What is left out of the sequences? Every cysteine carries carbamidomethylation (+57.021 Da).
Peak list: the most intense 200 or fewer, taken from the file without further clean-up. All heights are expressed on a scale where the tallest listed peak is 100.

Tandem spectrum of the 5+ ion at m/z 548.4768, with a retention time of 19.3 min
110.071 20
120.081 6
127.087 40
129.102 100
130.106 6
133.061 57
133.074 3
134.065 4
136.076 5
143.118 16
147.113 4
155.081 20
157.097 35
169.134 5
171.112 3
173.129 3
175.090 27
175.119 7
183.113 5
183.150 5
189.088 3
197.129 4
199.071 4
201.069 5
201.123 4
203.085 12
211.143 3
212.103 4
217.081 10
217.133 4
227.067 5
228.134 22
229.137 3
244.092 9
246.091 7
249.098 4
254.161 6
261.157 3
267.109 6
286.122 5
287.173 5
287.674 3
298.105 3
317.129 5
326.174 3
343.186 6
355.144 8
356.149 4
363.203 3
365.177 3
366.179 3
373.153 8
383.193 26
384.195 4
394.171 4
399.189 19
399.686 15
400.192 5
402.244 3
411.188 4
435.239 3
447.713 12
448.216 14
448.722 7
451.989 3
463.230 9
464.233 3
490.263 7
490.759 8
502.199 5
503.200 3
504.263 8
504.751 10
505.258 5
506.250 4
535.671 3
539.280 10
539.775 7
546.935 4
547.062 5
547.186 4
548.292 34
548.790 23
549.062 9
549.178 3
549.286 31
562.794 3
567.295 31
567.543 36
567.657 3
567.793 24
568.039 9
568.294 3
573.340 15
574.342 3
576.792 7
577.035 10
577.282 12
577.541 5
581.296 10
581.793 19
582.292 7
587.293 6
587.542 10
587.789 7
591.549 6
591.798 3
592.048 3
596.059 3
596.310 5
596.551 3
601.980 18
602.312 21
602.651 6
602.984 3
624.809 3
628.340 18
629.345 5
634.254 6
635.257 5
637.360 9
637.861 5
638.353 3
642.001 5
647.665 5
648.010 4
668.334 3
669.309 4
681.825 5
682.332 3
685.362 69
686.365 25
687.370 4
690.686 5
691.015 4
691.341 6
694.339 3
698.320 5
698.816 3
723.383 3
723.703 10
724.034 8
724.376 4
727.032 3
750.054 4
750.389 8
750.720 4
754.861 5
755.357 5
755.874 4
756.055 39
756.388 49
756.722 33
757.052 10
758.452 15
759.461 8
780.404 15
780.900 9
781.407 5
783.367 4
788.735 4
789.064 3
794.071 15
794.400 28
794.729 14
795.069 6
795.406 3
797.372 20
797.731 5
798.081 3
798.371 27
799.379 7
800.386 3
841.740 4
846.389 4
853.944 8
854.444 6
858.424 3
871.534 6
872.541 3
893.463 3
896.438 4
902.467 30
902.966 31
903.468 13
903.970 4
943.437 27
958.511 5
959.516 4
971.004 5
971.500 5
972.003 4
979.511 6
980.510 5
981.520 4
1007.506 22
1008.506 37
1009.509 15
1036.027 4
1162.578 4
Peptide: GVAMNPVEHPFGGGN[Deamidated]HQHIGKPSTIR
Match probability: 90%
PTMs: deamidation on N15; Precursor error: -1.1 ppm; Explained intensity: 35%; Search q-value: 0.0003
Peak identities: 110.071 is imm. H, 120.081 is imm. F, 129.102 is a2, 130.106 is a2 13C, 157.097 is b2, 175.119 is y1, 228.134 is b3, 229.137 is b3 13C, 287.173 is y5 2+, 287.674 is y5 2+ 13C, 317.129 is AMN internal, 326.174 is PVE internal, 366.179 is VEH internal, 463.230 is PVEH internal, 464.233 is PVEH internal 13C, 573.340 is y5, 574.342 is y5 13C, 601.980 is y17 3+, 602.312 is y17 3+ 13C, 602.651 is y17 3+ 13C2, 602.984 is y17 3+ 13C3, 637.360 is y11 2+, 637.861 is y11 2+ 13C, 647.665 is y18 3+, 690.686 is y19 3+, 691.015 is y19 3+ 13C, 723.383 is y13 2+, 723.703 is y20 3+, 724.034 is y20 3+ 13C, 756.055 is y21 3+, 756.388 is y21 3+ 13C, 756.722 is y21 3+ 13C2, 757.052 is y21 3+ 13C3, 758.452 is y7, 759.461 is y7 13C, 780.404 is y15 2+, 780.900 is y15 2+ 13C, 781.407 is y15 2+ 13C2, 794.071 is y22 3+, 794.400 is y22 3+ 13C, 794.729 is y22 3+ 13C2, 795.069 is y22 3+ 13C3, 853.944 is y16 2+, 854.444 is y16 2+ 13C, 871.534 is y8, 872.541 is y8 13C, 893.463 is y17-H2O 2+, 902.467 is y17 2+, 902.966 is y17 2+ 13C, 903.468 is y17 2+ 13C2, 903.970 is y17 2+ 13C3, 971.004 is y18 2+, 971.500 is y18 2+ 13C, 972.003 is y18 2+ 13C2

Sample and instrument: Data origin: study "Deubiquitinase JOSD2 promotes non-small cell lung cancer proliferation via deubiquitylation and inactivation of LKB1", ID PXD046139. The analysed material came from Homo sapiens. Experimental condition: material: cell lysate affinity pull-down. Cleaved with trypsin. Instrument = Q Exactive Plus; fragmentation = HCD.